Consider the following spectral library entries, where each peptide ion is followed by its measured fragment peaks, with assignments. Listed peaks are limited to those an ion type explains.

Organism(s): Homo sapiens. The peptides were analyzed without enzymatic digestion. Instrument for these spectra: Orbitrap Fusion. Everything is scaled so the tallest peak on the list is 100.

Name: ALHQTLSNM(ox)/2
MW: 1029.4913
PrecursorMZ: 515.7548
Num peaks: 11
86.096 8 Imm-L/I
110.071 12 Imm-H
166.053 13 y1
263.070 4 y2-NH3
280.096 5 y2
322.187 8 b3
507.243 6 parent-NH3++
533.280 4 b5-H2O
551.294 7 b5
664.379 14 b6
1030.502 100 parent
Match confidence: 99%

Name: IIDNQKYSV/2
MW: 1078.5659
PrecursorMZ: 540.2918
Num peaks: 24
84.045 6 Imm-Q-NH3
84.081 10 Imm-K-NH3
86.097 100 Imm-L/I
101.071 11 Imm-Q
118.087 9 y1
136.077 80 Imm-Y
199.182 41 a2
205.119 10 y2
227.177 18 b2
358.138 6 DNQ internal
475.238 8 y8-NH3++
481.754 6 b8++
486.232 6 DNQK internal
496.279 7 y4
531.288 6 parent-H2O++
531.781 14 parent-NH3++
584.308 5 b5
738.380 8 y6
836.390 5 y7-NH3
853.408 83 y7
875.464 14 b7
949.465 11 y8-NH3
962.500 7 b8
966.491 11 y8
Match confidence: 99%

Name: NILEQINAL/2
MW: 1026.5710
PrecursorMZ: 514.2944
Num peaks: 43
84.044 6 Imm-E-H2O
86.096 80 Imm-L/I
87.055 11 a1
101.071 6 Imm-Q
132.102 34 y1
158.092 5 NA-CO internal
186.087 8 NA internal
200.139 59 a2
203.139 20 y2
214.155 3 QI-CO internal
215.139 7 LE-CO internal
228.135 37 b2
242.150 2 QI internal
243.134 7 LE internal
258.109 4 EQ internal
299.171 4 y3-H2O
300.156 6 y3-NH3
317.182 8 y3
341.218 12 b3
353.182 4 LEQ-H2O internal
356.196 3 QIN internal
371.193 16 LEQ internal
430.265 4 y4
442.265 3 a4
470.261 12 b4
484.277 5 ILEQ internal
485.236 4 EQIN internal
541.298 4 y5-NH3
558.325 5 y5
581.292 5 b5-NH3
598.321 28 b5
669.357 12 y6-H2O
687.368 2 y6
694.379 4 b6-NH3
711.404 37 b6
782.442 5 y7-H2O
783.425 6 y7-NH3
800.453 16 y7
808.418 4 b7-NH3
825.447 53 b7
879.458 9 b8-NH3
896.484 100 b8
1027.585 7 parent
Match confidence: 99%

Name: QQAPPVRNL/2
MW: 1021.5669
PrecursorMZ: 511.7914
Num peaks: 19
84.044 8 Imm-Q-NH3
86.096 19 Imm-L/I
87.055 4 Imm-N
101.071 4 a1
132.101 2 y1
239.114 8 b2-H2O
240.098 11 b2-NH3
257.124 6 b2
310.151 6 b3-H2O
311.135 7 b3-NH3
328.162 3 b3
385.219 3 y3-NH3
402.246 6 y3
501.313 3 y4
598.368 28 y5
678.395 4 y6-NH3
695.420 88 y6
766.457 32 y7
1022.574 100 parent
Match confidence: 99%